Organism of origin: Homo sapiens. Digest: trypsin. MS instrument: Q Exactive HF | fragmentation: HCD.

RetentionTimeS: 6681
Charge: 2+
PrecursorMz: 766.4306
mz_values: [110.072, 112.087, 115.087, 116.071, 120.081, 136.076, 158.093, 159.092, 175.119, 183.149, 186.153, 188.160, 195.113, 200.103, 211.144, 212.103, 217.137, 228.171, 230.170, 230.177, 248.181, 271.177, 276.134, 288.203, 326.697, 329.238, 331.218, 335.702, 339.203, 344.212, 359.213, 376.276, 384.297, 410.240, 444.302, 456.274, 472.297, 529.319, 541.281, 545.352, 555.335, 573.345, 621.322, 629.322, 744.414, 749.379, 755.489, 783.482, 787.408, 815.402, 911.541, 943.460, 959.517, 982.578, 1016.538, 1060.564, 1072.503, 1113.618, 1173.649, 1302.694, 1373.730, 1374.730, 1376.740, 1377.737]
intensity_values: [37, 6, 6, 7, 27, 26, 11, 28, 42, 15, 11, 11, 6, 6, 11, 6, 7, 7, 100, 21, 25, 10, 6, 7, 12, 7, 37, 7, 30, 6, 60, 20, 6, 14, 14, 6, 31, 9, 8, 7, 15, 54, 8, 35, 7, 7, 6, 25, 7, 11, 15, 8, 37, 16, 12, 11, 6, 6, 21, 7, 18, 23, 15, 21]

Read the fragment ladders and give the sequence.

For the precursor at m/z 766.4306 in charge state 2+, the neutral mass is 1530.847 Da.

y ladder, read from the C-terminal end, beginning with water plus a proton (19.018):
y1 175.119: +156.101 = R
y2 288.203: +113.084 = L/I
y(n) 621.322: +333.119 = possibly M(+15.99) + W (order not shown)
y(n) 749.379: +128.057 = Q
y(n) 959.517: +210.138 = possibly L/I + P (order not shown)
y(n) 1060.564: +101.047 = T
y(n) 1173.649: +113.085 = L/I
From the end of the y ladder to the whole peptide (MH+): 358.20 = E with the terminal +229.16

b series, read from the N-terminus, beginning at a proton (1.007):
b1 359.213: +358.206 = E with the terminal +229.16
b2 472.297: +113.084 = L/I
b3 573.345: +101.048 = T
b5 783.482: +210.137 = possibly L/I + P (order not shown)
b6 911.541: +128.059 = Q
b7 982.578: +71.037 = A
b8 1113.618: +131.040 = M
Last b ion to whole peptide (MH+, less water): 400.23 = a gap of unknown composition

Across the two ladders, b 1113.618 to the complement of y 288.203: 131.04 = M

Sequence with mass gaps: (tmt)-ELT{210.137}QAMMLR. L = Leu or Ile.

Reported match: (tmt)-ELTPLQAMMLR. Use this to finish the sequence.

Gap 210.137 -> PL (210.137)
Its calculated mass is 1530.846 Da, and the precursor gives 1530.847.

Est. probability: 0.99
Interpreted peaks: 112.087 immonium R-NH3 | 158.093 y1-NH3 | 175.119 y1 | 230.170 cleaved tag | 271.177 y2-NH3 | 288.203 y2 | 331.218 a1 | 339.203 PLQ internal | 359.213 b1 | 410.240 PLQA internal | 444.302 a2 | 472.297 b2 | 541.281 PLQAM internal | 545.352 a3 | 555.335 b3-H2O | 573.345 b3 | 621.322 y5 | 749.379 y6 | 755.489 a5 | 783.482 b5 | 911.541 b6 | 959.517 y8 | 982.578 b7 | 1060.564 y9 | 1113.618 b8 | 1173.649 y10